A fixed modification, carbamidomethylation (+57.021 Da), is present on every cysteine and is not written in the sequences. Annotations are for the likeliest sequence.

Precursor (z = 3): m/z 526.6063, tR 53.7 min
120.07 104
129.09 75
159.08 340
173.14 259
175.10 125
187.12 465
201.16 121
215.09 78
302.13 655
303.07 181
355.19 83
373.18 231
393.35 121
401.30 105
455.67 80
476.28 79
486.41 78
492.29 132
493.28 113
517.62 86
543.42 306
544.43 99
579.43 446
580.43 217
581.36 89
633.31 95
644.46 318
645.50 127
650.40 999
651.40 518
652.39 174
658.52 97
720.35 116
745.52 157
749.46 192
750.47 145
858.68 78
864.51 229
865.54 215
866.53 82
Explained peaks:
175.10: y1 +R
373.18: y3 +TP
187.12: y3^2
486.41: y4 +I
543.42: y5 +G
644.46: y6 +T
745.52: y7 +T
858.68: y8 +L
201.16: b2 +SL
476.28: b4 +M[+15.9949]Q
720.35: b6 +PM[+15.9949]
355.19: y3-H2O
173.14: a2
544.43: y5 iso1
645.50: y6 iso1
Best candidate: SLM[+15.9949]QPM[+15.9949]LTTGITPR 99%
Elemental formula: C66H116N18O22S2
Calculated mass: 1576.7953 Da
Intensity explained: 32%
From protein: Uncharacterized protein (TGME49_225690, S8G5U5)
Position in protein: 467-480
Organism: Toxoplasma gondii
Precursor neutral mass: 1576.797 Da
Residues the ladder does not order: S1-L2, M3-Q4, P5-M6, T12-P13

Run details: Species sampled: Toxoplasma gondii. Peptides were produced with trypsin as the protease. Acquired on Orbitrap Eclipse. Fragment tolerance: 0.5 m/z.